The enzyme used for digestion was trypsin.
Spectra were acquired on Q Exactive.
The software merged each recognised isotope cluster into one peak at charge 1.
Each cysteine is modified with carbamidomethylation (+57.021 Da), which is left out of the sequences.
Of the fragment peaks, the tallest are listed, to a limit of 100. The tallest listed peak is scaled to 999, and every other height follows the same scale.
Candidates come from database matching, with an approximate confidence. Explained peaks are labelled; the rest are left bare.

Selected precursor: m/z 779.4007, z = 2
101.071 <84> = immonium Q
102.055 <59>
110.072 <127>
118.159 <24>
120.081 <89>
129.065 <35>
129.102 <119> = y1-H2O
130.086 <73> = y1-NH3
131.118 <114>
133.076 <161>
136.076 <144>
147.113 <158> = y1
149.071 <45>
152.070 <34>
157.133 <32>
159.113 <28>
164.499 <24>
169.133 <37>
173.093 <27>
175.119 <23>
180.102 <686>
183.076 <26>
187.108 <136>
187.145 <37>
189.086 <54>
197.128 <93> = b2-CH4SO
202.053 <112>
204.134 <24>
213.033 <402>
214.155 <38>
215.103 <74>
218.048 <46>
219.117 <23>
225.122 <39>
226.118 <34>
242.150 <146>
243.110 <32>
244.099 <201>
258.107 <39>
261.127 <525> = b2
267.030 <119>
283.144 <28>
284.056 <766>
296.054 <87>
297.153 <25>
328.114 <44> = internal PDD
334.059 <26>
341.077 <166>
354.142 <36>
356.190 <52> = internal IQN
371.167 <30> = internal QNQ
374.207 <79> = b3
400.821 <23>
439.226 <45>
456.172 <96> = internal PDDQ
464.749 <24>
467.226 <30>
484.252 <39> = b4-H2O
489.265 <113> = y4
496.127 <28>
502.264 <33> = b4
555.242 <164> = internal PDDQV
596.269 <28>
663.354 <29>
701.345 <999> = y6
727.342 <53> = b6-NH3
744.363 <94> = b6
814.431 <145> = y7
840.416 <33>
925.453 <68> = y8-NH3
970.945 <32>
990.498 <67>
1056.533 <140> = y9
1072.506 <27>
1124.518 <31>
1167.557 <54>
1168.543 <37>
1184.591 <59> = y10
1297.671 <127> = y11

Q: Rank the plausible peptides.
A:
1) LM(ox)IQNQIPDDQVK: very strong, 99%

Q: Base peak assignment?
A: Assignment for m/z 701.345: y6, i.e. the last 6 residues (PDDQVK), charge 1+.

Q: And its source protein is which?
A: unspecific monooxygenase (cyp3c1, Q7ZTW6), residues 272 to 284.

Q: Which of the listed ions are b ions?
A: b2, b3, b4 and b6.

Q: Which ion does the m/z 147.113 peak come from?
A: The peak at m/z 147.113 is assigned to y1, which represents the last residue (K), charge 1+.